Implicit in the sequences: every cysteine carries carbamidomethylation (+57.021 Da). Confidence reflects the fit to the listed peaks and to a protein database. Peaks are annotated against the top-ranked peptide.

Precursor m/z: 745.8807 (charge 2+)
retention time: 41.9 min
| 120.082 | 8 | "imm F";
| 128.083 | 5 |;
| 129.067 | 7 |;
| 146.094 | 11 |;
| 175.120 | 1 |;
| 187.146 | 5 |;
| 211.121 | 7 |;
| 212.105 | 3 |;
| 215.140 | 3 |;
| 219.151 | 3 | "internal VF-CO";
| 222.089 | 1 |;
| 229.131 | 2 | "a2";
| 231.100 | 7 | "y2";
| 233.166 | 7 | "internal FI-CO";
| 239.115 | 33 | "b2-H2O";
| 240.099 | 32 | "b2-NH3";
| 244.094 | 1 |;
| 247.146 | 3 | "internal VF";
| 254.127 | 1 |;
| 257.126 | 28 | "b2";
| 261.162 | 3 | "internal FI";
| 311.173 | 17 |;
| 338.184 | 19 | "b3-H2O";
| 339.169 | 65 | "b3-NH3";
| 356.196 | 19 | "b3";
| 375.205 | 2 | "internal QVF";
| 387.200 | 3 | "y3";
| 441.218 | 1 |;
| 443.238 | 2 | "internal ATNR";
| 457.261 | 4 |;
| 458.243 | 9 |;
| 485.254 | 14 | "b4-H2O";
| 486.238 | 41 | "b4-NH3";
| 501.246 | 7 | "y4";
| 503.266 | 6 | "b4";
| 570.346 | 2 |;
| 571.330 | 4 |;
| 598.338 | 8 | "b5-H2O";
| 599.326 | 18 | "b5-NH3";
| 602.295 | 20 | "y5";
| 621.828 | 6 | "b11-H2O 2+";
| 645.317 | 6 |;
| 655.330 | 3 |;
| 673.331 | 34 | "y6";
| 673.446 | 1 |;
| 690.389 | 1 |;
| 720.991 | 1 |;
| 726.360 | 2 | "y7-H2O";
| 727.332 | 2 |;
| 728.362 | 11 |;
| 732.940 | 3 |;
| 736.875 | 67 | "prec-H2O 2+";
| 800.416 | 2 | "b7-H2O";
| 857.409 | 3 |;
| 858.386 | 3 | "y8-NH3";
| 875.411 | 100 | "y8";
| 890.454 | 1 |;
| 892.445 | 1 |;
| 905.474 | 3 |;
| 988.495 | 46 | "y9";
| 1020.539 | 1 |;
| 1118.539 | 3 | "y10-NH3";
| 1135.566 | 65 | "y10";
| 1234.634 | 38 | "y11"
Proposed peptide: QQVFIMAATNRPD 99%
PTMs: none | Chemical formula: C64H103N19O20S | Share of listed intensity explained: 85% | Backbone bonds with an ion: 9 of 12 | From protein: Nuclear valosin-containing protein-like (NVL, O15381) | Residues: 716-728 | Neutral mass: 1489.747 Da | Order not shown by the fragments: M6-A7, P12-D13

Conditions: The analysed material came from Homo sapiens. Fragmentation was carried out by HCD.